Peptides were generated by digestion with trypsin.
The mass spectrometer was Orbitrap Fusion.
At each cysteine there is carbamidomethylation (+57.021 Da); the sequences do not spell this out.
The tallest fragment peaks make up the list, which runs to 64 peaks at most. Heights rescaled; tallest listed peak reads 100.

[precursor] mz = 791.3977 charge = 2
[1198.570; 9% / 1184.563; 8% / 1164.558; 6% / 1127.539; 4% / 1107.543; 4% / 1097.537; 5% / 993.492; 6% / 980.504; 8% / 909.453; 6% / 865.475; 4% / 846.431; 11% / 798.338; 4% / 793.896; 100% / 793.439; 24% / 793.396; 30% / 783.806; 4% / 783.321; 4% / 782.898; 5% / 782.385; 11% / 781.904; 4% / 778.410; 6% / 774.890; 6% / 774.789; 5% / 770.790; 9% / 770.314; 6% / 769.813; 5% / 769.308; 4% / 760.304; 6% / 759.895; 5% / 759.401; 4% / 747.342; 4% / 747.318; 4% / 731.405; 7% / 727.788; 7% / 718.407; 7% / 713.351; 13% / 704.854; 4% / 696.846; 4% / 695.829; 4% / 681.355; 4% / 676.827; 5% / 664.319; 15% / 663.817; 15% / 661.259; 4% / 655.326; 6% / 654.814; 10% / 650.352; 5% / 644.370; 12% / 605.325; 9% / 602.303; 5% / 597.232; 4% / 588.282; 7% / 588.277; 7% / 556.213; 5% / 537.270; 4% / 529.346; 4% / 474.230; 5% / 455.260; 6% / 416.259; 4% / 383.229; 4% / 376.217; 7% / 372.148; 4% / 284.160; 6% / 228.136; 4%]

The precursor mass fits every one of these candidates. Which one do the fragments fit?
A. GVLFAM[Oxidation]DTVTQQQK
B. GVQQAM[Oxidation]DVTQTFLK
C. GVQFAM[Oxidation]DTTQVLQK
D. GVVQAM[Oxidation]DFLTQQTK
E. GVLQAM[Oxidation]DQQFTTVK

Option D. Matched b and y ions per candidate: 2 for A, 1 for B, 1 for C, 11 for D and 2 for E.

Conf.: firm, 99%
Matched peaks:
| m/z | ion |
|---|---|
| 376.217 | y3 |
| 455.260 | b5 |
| 602.303 | b6 |
| 605.325 | y5 |
| 654.814 | y11-H2O^2 |
| 663.817 | y11^2 |
| 664.319 | y11^2 iso1 |
| 681.355 | y12-CH4SO^2 |
| 713.351 | y12^2 |
| 718.407 | y6 |
| 759.401 | parent-CH4SO^2 |
| 782.385 | parent-H2O^2 |
| 865.475 | y7 |
| 980.504 | y8 |
| 1127.539 | y9 |
| 1198.570 | y10 |